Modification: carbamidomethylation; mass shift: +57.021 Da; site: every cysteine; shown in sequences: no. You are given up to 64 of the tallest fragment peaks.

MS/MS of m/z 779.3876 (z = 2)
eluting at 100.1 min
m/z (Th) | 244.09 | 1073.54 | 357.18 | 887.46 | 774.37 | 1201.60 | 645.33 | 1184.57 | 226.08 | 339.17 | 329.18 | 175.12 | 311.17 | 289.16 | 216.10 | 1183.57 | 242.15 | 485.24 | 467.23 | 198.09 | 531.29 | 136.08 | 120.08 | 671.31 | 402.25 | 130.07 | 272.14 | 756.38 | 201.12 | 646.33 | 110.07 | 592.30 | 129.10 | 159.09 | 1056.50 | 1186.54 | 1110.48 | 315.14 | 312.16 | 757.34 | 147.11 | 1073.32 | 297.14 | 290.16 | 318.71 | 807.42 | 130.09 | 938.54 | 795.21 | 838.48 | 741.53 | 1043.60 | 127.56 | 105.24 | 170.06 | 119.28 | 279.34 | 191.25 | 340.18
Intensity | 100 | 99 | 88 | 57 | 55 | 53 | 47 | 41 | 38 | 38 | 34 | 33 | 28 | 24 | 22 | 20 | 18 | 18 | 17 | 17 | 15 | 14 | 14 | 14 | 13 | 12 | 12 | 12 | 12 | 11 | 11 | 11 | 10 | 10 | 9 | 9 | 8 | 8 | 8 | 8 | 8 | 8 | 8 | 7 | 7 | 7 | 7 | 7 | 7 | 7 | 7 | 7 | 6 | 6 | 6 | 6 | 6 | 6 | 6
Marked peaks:
y1: 175.12
y2: 289.16
y3: 402.25
y4: 531.29
y5: 645.33
y6: 774.37
y7: 887.46
y8: 1073.54
y9: 1201.60
b2: 244.09
b3: 357.18
b4: 485.24
b5: 671.31
y2-NH3: 272.14
y6-NH3: 757.34
y8-NH3: 1056.50
y9-H2O: 1183.57
y9-NH3: 1184.57
y9-H2O^2: 592.30
b2-H2O: 226.08
b3-H2O: 339.17
b4-H2O: 467.23
a2: 216.10
a3: 329.18
internal IQ: 242.15
internal QW: 315.14
immonium W: 159.09
Assignment: [Formyl]-NTIQWLENELNR
Match probability: 0.85
Mods: formylation on the N-terminus | Chemical formula: C67H104N20O23 | Calculated mass: 1556.7583 Da | Mass error: +1.5 ppm | Intensity explained: 75% | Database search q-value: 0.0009 | Neutral mass: 1556.761 Da

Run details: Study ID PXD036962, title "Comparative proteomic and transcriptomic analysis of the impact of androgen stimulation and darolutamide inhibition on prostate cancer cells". The specimen is from Homo sapiens. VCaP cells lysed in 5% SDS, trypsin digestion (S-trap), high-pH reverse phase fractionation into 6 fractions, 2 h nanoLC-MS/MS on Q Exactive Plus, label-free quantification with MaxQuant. Sample details: strain: VCaP; material: prostate cancer cell line. Digestion protease: trypsin. Tandem mass spectra were obtained on Q Exactive Plus by means of HCD fragmentation.